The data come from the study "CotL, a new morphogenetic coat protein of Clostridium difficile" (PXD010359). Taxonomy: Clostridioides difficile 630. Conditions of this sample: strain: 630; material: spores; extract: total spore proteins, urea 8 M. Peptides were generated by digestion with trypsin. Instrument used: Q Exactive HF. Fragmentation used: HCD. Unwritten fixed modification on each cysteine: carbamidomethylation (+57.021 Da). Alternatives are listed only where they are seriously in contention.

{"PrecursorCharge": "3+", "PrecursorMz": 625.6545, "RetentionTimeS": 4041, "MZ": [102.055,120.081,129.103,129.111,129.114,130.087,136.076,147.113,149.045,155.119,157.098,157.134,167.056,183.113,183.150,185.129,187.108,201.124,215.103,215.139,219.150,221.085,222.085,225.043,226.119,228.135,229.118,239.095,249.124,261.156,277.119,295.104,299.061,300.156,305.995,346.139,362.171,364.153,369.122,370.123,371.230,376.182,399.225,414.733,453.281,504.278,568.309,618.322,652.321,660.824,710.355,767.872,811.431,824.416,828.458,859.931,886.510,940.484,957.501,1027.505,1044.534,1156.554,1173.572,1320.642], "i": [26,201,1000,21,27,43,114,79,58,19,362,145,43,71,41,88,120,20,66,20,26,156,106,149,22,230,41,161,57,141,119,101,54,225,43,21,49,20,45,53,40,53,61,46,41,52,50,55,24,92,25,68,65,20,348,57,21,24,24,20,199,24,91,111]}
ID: GVALDVFESEPLNKDNK - confident, 99%
Calculated monoisotopic mass: 1873.9422 Da; Precursor mass error: -0.3 ppm; Bonds covered: 14 of 16; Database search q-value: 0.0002; Protein match: D-isomer specific 2-hydroxyacid dehydrogenase (CD630_33100, Q180F5); Stretches of unproven order: G1-V2, P11-L12
Marked peaks:
| m/z | ion |
|---|---|
| 102.055 | immonium E |
| 120.081 | immonium F |
| 129.103 | a2 |
| 130.087 | y1-NH3 |
| 147.113 | y1 |
| 157.098 | b2 |
| 157.134 | internal-AL-CO |
| 185.129 | internal-AL |
| 187.108 | internal-DV-CO |
| 201.124 | internal-LD-CO |
| 215.103 | internal-DV |
| 228.135 | b3 |
| 229.118 | internal-LD |
| 249.124 | internal-FE-CO |
| 261.156 | y2 |
| 277.119 | internal-FE |
| 300.156 | internal-ALD |
| 346.139 | internal-FES-H2O |
| 362.171 | internal-DVF |
| 364.153 | internal-FES |
| 376.182 | y3 |
| 399.225 | internal-VALD |
| 414.733 | y7 2+ |
| 453.281 | internal-PLNK |
| 504.278 | y4 |
| 568.309 | internal-PLNKD |
| 618.322 | y5 |
| 660.824 | y11 2+ |
| 710.355 | y12 2+ |
| 767.872 | y13 2+ |
| 811.431 | y7-NH3 |
| 824.416 | y14 2+ |
| 828.458 | y7 |
| 859.931 | y15 2+ |
| 957.501 | y8 |
| 1027.505 | y9-NH3 |
| 1044.534 | y9 |
| 1156.554 | y10-NH3 |
| 1173.572 | y10 |
| 1320.642 | y11 |